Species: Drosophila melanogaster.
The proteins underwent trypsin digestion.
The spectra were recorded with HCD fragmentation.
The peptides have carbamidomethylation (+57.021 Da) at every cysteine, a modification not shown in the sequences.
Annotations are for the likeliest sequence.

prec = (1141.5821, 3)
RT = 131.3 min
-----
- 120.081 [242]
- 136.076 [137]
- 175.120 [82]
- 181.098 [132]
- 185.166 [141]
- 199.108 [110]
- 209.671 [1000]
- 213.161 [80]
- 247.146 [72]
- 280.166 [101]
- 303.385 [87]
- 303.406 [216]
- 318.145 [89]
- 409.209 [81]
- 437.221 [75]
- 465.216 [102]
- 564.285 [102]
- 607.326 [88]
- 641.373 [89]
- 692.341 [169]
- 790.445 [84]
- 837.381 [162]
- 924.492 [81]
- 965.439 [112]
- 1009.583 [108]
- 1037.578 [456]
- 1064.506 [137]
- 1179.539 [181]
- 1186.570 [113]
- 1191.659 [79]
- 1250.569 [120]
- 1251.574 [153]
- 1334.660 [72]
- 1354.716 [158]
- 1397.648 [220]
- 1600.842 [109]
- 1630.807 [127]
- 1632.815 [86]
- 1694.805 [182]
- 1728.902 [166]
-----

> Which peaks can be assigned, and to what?
m/z 175.12: y1 +R
m/z 607.33: y5
m/z 837.38: y7 +DD
m/z 965.44: y8 +Q
m/z 1064.51: y9 +V
m/z 1179.54: y10 +D
m/z 1250.57: y11 +A
m/z 1397.65: y12 +F
m/z 1694.81: y15 +PTV
m/z 213.16: b2 +LV
m/z 641.37: b7
m/z 924.49: b10 +PEG
m/z 1037.58: b11 +L
m/z 1191.66: b13 +PG
m/z 1354.72: b14 +Y
m/z 1600.84: b16 +FV
m/z 1728.90: b17 +Q
m/z 1186.57: y11-CH4SO
m/z 1630.81: y15-CH4SO
m/z 1334.66: y24-NH3 2+
m/z 185.17: a2
m/z 1009.58: a11
m/z 181.10: int PT-H2O
m/z 199.11: int PT
m/z 247.15: int FV
m/z 318.15: int PGY
m/z 465.22: int PGYF
m/z 564.29: int PGYFV
m/z 692.34: int PGYFVQ
m/z 120.08: imm(F)
m/z 136.08: imm(Y)
m/z 1251.57: y11 13C

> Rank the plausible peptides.
LVAGGSRPEGLPGYFVQPTVFADVQDDM[Oxidation]TIAR [firm, 99%]

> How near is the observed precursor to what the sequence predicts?
Error +7.8 ppm vs. calculated m/z 1141.5732.

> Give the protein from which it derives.
aldehyde dehydrogenase (NAD(+)) (Q4QPQ0), residues 429 to 460 (not unique: other genes encoding it, 1).